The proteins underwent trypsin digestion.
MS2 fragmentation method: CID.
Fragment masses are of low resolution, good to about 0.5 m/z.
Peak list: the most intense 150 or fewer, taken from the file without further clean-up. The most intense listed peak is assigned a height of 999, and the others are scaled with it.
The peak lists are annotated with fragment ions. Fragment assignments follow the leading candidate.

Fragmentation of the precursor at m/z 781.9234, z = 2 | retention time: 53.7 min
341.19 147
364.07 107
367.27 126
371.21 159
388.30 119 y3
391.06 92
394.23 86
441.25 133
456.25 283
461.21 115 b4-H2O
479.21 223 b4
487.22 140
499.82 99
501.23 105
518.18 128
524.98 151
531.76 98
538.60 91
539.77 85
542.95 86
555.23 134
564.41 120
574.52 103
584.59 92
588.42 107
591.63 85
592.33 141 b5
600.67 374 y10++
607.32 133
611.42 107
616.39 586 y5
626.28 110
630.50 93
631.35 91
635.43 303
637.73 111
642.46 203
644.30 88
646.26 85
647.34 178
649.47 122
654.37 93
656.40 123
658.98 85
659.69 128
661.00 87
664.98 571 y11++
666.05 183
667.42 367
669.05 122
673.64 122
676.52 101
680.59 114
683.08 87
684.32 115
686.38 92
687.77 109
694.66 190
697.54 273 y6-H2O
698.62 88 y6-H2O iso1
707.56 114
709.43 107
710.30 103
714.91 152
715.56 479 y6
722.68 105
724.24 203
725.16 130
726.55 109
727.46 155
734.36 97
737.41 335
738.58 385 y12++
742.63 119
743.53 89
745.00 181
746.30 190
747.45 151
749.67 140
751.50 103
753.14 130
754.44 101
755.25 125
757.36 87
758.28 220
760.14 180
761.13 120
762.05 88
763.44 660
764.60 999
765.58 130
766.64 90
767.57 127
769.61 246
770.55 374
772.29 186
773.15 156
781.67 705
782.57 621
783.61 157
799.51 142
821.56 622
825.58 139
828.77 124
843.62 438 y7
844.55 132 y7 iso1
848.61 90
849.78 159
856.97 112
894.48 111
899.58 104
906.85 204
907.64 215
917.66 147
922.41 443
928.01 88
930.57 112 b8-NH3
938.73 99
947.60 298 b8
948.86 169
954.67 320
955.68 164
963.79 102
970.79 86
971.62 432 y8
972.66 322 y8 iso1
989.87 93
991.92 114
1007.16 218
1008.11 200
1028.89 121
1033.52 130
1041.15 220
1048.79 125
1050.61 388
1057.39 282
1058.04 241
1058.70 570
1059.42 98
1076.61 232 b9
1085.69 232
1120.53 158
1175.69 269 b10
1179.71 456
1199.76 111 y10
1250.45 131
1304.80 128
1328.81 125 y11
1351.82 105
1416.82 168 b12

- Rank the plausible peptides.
  SFEDIQKVEVQLK (very high, 99%)